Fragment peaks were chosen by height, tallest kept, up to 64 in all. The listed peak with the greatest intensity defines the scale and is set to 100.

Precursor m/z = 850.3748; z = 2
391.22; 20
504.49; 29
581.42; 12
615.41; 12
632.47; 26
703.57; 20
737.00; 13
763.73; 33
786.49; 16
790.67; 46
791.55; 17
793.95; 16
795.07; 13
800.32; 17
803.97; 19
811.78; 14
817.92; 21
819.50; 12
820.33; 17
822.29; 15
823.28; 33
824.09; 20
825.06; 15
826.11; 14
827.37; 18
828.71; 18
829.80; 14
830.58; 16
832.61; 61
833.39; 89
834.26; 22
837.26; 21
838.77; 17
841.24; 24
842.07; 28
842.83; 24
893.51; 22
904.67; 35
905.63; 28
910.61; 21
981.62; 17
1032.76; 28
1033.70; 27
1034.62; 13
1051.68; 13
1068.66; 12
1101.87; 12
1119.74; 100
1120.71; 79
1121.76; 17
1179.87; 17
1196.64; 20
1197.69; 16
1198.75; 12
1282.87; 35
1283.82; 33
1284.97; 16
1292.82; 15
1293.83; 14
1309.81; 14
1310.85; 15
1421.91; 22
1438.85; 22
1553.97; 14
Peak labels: {"y4": 504.49, "y5 +Q": 632.47, "y6 +A": 703.57, "y7 +S": 790.67, "y8 +N": 904.67, "y9 +Q": 1032.76, "y10 +S": 1119.74, "y11 +Y": 1282.87, "y13++ +NE": 763.73, "b5": 581.42, "b8 +SQN": 910.61, "b10 +SA": 1068.66, "b11 +Q": 1196.64, "b12 +L": 1309.81, "b13 +E": 1438.85, "b14 +D": 1553.97, "b8-NH3": 893.51, "b10-NH3": 1051.68, "b12-NH3": 1292.82, "y7 13C": 791.55, "y10 13C": 1120.71, "b11 13C": 1197.69, "y11 13C": 1283.82, "b12-NH3 13C": 1293.83, "b12 13C": 1310.85}
Proposed sequence: SSNEYSQNSAQLEDK
Confidence in the match: confident, 99%
Competing matches: none found
Monoisotopic mass: 1698.7333 Da
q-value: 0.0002
Source protein: Uncharacterized protein (SELMODRAFT_425597, D8STM0)
Location: 625-639
Organism: Selaginella moellendorffii

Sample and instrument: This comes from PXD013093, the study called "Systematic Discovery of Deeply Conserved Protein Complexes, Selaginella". The sample derives from Selaginella moellendorffii. The sample: run type: fraction series; material: green tissue; extract: native protein extract, size exclusion chromatography; fraction: SEC fraction 05. Proteins were proteolysed with trypsin. For these measurements the instrument was Orbitrap Fusion Lumos. The fragment scans are low resolution (about ±0.5 m/z).